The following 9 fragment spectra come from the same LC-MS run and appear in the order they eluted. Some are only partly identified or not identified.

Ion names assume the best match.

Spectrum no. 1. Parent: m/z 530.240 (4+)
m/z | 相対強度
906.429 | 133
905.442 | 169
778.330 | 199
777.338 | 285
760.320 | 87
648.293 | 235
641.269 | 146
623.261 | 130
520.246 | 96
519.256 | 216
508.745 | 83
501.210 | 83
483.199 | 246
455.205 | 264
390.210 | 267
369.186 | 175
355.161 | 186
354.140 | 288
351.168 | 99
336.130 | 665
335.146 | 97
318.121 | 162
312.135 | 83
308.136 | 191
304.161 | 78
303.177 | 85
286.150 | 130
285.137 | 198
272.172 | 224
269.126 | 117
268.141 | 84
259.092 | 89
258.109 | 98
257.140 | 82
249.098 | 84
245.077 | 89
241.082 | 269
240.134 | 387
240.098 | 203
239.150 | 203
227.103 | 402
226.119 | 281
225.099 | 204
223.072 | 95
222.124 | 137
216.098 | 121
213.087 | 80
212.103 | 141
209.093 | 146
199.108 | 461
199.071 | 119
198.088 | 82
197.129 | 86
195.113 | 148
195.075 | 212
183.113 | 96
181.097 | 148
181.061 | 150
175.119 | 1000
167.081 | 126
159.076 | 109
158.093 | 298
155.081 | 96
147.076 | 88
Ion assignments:
175.12 → y1
303.18 → y2
390.21 → y3
519.26 → y4
648.29 → y5
777.34 → y6
905.44 → y7
354.14 → b3
501.21 → b4
158.09 → y1-NH3
286.15 → y2-NH3
760.32 → y6-NH3
199.07 → b2-H2O
336.13 → b3-H2O
483.20 → b4-H2O
641.27 → b6-H2O
355.16 → internal PEQ
Matches:
  Q(deam)SHFASAEPEQKEEESQR, probability 90%
Molecular formula: C87H132N26O36; Explained intensity: 38%; Backbone bonds with an ion: 9 of 17

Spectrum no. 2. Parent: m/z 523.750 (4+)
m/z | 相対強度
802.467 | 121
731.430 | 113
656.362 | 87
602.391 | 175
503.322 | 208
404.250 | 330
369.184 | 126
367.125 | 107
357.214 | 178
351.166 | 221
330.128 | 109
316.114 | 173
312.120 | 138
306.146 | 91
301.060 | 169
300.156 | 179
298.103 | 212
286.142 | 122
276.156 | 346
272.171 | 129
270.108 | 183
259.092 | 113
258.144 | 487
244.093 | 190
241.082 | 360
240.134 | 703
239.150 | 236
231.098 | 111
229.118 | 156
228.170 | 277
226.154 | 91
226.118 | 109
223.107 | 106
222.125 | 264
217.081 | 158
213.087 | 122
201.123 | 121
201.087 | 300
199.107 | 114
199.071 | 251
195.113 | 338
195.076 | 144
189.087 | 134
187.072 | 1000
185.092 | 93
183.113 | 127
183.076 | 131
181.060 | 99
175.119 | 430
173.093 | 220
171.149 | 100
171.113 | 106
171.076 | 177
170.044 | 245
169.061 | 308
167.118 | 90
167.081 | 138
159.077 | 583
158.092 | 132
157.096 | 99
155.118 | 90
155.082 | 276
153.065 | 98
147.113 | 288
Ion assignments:
147.11 → y1
276.16 → y2
404.25 → y3
503.32 → y4
602.39 → y5
731.43 → y6
802.47 → y7
258.14 → y2-H2O
357.21 → y6-H2O^2+
239.15 → b2-H2O
240.13 → b2-NH3
185.09 → b3-NH3^2+
244.09 → internal GEG
298.10 → internal EGE-H2O
300.16 → internal AEV
312.12 → internal EEA-H2O
316.11 → internal EGE
330.13 → internal EEA
Matches:
  QKEGESEGEGEEAEVVKEK selected as M+1, probability 90%
Molecular formula: C85H139N23O38; Explained intensity: 32%; Backbone bonds with an ion: 7 of 18

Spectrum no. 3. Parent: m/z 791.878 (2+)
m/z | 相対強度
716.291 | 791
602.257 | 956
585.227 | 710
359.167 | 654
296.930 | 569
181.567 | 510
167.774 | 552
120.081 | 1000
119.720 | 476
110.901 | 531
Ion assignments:
359.17 → b3
602.26 → b5
716.29 → b6
585.23 → b5-NH3
120.08 → immonium F
Matches:
  RSDQDNPFIFESK, probability 60%

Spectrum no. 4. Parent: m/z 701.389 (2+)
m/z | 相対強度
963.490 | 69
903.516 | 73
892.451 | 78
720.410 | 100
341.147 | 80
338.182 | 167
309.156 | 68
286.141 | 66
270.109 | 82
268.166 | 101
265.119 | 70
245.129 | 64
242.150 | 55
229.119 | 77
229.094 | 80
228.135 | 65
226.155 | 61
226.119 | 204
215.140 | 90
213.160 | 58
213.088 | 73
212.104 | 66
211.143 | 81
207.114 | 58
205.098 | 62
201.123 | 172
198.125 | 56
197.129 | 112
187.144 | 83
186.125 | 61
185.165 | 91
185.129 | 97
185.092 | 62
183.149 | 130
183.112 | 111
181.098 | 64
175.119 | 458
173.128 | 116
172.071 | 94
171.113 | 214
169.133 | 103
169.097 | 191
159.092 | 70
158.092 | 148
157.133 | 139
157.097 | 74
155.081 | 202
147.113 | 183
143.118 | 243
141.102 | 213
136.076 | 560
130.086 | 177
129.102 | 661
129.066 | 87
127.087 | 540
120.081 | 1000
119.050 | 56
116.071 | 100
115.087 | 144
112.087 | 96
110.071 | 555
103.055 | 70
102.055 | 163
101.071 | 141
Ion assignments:
175.12 → y1
720.41 → y6
892.45 → y8
963.49 → y9
171.11 → b2
158.09 → y1-NH3
143.12 → a2
112.09 → immonium R-NH3
Matches:
  VALGPAGDLMLTSR selected as M+1, probability 55%

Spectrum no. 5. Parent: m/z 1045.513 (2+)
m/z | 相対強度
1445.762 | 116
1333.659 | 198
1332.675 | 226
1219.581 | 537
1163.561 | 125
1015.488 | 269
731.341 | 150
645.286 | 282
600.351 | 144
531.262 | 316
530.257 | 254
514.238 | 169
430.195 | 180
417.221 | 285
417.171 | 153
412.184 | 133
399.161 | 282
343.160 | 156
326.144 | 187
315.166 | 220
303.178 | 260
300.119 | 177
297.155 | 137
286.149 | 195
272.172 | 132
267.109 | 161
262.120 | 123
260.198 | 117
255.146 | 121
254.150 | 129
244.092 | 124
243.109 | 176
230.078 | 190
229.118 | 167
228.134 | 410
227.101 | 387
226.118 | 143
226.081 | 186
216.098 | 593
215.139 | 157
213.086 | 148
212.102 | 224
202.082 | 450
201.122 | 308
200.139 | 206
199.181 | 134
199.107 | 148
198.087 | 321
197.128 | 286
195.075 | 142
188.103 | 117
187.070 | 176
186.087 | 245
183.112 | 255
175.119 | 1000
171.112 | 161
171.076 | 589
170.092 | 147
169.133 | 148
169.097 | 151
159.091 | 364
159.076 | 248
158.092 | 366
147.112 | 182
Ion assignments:
175.12 → y1
303.18 → y2
417.22 → y3
531.26 → y4
731.34 → y6
1015.49 → y9
1219.58 → y11
1332.68 → y12
1445.76 → y13
216.10 → b2
417.17 → b4
530.26 → b5
645.29 → b6
158.09 → y1-NH3
286.15 → y2-NH3
514.24 → y4-NH3
198.09 → b2-H2O
399.16 → b4-H2O
188.10 → a2
262.12 → internal GFG
297.16 → internal SNL-H2O
315.17 → internal SNL
343.16 → internal NLD
430.20 → internal SNLD
Matches:
  (cam)-ASSNLDLLGFGINAENNQR, probability 70%

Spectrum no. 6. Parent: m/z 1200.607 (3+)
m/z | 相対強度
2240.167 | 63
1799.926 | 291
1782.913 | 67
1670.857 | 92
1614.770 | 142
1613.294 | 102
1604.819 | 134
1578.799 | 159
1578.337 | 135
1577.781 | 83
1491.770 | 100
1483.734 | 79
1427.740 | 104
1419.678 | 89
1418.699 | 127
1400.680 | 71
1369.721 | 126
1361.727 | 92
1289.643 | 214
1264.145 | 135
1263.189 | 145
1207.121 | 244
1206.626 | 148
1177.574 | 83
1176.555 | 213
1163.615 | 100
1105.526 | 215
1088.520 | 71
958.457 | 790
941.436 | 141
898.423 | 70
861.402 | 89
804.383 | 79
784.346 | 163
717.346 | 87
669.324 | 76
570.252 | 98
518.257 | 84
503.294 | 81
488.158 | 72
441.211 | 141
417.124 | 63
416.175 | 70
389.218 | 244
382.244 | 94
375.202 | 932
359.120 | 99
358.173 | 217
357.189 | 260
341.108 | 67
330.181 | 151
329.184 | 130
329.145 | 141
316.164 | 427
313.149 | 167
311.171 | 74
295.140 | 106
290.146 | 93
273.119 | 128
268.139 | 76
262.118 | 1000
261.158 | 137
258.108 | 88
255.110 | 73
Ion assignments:
290.15 → y2
389.22 → y3
518.26 → y4
717.35 → y6
804.38 → y7
861.40 → y8
958.46 → y9
1105.53 → y10
1176.56 → y11
1289.64 → y12
1418.70 → y13
1799.93 → y16
1206.63 → y21^2+
1263.19 → y22^2+
1369.72 → y24^2+
1491.77 → y26^2+
1577.78 → y28^2+
1613.29 → y29^2+
262.12 → b2
375.20 → b3
273.12 → y2-NH3
941.44 → y9-NH3
1088.52 → y10-NH3
1400.68 → y13-H2O
1782.91 → y16-NH3
1604.82 → y29-NH3^2+
357.19 → b3-H2O
358.17 → b3-NH3
258.11 → internal QE
261.16 → internal FL
311.17 → internal ISQ-H2O
313.15 → internal PGSA
316.16 → internal AFP
329.15 → internal DNV
329.18 → internal ISQ
341.11 → internal EDN-H2O
359.12 → internal EDN
382.24 → internal PVK(cam)
416.18 → internal SAQE
417.12 → internal GDED
441.21 → internal PGSAQ
570.25 → internal PGSAQE
1207.12 → y21^2+ M+1
Matches:
  NFLAGDEDNVISQIQRPVK(cam)ELAFPGSAQEVDR, probability 70%

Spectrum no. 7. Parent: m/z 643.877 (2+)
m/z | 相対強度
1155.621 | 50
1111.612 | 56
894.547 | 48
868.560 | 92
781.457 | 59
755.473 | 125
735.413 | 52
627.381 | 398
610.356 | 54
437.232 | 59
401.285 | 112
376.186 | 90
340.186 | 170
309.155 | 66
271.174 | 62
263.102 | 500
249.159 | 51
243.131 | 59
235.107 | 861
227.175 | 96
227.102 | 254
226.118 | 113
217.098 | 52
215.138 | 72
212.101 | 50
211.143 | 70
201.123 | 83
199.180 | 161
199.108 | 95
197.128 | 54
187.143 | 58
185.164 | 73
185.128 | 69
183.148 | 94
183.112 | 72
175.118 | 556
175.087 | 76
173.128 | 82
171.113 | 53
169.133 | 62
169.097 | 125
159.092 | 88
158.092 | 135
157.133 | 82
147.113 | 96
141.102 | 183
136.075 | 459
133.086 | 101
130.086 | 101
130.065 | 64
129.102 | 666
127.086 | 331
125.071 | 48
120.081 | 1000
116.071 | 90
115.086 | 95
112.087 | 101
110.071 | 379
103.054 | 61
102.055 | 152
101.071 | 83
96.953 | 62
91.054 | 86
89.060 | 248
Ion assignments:
175.12 → y1
401.29 → y3
627.38 → y5
271.17 → b3
1111.61 → b11
158.09 → y1-NH3
610.36 → y5-NH3
183.11 → b2-NH3
102.06 → immonium E
112.09 → immonium R-NH3
Matches:
  KAAVSAMPELLR selected as M+1, probability 40%

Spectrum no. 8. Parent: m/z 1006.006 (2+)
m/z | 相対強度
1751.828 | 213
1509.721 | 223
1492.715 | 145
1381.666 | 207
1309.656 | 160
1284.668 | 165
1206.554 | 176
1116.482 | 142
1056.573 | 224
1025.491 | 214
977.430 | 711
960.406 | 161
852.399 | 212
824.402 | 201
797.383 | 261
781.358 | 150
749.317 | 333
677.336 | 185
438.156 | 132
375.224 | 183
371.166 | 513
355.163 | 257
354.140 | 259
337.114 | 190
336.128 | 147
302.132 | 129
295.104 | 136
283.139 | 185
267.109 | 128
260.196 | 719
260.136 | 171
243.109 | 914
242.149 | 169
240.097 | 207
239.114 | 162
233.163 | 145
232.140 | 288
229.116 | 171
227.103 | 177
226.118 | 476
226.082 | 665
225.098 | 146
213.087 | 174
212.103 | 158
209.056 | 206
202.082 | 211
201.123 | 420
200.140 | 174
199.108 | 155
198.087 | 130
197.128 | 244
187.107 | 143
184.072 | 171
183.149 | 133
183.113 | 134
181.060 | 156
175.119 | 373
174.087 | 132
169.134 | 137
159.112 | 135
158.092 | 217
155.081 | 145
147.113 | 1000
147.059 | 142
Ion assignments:
147.11 → y1
260.20 → y2
375.22 → y3
243.11 → b2
371.17 → b3
977.43 → b8
1751.83 → b15
225.10 → b2-H2O
226.08 → b2-NH3
354.14 → b3-NH3
960.41 → b8-NH3
302.13 → internal SVD
Matches:
  NQQLQDLDLFVNSVDLK, carrying a sodium ion in place of a proton (+21.982 Da) at an undetermined site, probability 20%
  NQQLQDLDIFVNSVDIK with a sodium ion in place of a proton (+21.982 Da); the site is not settled, probability 20%

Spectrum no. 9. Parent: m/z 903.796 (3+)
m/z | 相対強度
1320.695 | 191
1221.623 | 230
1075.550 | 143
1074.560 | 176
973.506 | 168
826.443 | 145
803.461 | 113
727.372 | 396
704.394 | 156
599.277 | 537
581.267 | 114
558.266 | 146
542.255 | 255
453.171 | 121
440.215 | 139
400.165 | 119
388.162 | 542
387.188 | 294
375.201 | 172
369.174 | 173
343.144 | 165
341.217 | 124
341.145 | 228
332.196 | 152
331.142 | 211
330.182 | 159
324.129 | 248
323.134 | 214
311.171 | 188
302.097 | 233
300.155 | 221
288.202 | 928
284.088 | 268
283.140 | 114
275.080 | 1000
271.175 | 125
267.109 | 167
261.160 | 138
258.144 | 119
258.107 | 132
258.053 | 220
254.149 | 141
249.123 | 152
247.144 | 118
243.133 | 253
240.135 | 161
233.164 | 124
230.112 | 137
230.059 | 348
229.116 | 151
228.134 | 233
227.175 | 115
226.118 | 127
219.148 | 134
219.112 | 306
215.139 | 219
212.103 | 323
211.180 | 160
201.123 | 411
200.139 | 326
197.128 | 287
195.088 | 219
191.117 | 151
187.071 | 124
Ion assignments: -
Matches: no peptide assigned

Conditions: Proteins were subjected to digestion with trypsin. Fragmentation used: HCD.